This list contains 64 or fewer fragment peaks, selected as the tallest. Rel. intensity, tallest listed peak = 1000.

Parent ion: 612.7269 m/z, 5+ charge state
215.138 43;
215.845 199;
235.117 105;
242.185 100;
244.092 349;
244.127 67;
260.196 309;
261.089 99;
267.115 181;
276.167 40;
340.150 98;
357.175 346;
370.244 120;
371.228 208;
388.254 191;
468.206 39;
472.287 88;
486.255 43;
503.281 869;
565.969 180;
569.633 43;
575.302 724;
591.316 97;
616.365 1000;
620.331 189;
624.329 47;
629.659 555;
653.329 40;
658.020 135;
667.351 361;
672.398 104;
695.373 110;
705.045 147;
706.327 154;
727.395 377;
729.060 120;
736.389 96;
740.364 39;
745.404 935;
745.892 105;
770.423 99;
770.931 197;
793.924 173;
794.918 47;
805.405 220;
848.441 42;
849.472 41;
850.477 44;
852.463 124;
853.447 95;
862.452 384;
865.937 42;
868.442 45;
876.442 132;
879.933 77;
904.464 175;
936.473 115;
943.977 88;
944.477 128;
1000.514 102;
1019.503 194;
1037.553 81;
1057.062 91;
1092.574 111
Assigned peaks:
y2 260.196
y3 388.254
y4 503.281
y5 616.365
y6 745.404
y7 876.442
b2 242.185
b5 591.316
b6 706.327
b7 805.405
b8 904.464
b9 1019.503
b12++ 653.329
b15++ 793.924
b16++ 862.452
b16+++ 575.302
b17++ 943.977
b17+++ 629.659
b18++ 1000.514
b18+++ 667.351
b19++ 1057.062
b19+++ 705.045
b20++ 1092.574
y3-H2O 370.244
y3-NH3 371.228
y4-NH3 486.255
y6-H2O 727.395
b14-H2O++ 736.389
b16-H2O++ 853.447
internal PH 235.117
internal DQ 244.092
internal DK 244.127
internal ME 261.089
internal LDQ 357.175
b17++ isotope 944.477
Proposed peptide: KLSFDDVVDKTGIAPHYILAMELDQLK
Confidence: 0.99
Other candidates: none in contention
Formula: C139H223N33O42S
Monoisotopic mass: 3058.6049 Da
Share of listed intensity explained: 77%
Bond coverage: 18 of 26
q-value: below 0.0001
Precursor neutral mass: 3058.598 Da

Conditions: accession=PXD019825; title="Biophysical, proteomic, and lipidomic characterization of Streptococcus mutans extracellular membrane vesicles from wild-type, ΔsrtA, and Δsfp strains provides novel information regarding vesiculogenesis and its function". The analysed material came from Streptococcus mutans serotype C. Recorded for this sample: material: cytoplasmic membrane; medium: Terleckyj defined medium; genotype: srtA deletion. The proteins had been digested by trypsin. For these measurements the instrument was Q Exactive HF.